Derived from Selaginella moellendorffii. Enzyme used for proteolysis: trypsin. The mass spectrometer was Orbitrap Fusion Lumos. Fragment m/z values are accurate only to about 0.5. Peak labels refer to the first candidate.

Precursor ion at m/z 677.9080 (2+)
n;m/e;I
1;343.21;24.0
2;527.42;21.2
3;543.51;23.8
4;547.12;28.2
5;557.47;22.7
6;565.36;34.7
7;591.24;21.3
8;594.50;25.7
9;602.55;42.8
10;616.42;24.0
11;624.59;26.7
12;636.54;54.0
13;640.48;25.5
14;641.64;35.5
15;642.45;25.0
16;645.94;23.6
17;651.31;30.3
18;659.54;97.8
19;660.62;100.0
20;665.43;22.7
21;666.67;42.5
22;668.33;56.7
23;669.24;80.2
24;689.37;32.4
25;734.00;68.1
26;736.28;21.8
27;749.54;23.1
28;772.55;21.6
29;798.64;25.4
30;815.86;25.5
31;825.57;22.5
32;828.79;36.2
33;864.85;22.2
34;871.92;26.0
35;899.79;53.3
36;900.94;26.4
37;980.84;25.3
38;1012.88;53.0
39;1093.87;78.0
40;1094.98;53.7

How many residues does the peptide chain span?
Length: 12 residues.

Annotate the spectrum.
343.21 b(3)+, 527.42 b(5)+, 602.55 y(5)+, 640.48 b(6)+, 669.24 p-H2O++, 828.79 y(7)+, 899.79 y(8)+, 900.94 y(8)+ isotope, 980.84 b(9)+, 1012.88 y(9)+, 1093.87 b(10)+, 1094.98 b(10)+ isotope

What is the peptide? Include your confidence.
  NEVIALINLLSR, secure, 99%

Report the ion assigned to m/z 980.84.
Assignment for m/z 980.84: b(9)+, i.e. the first 9 residues (NEVIALINL), charge 1+.

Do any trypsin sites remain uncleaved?
There are none.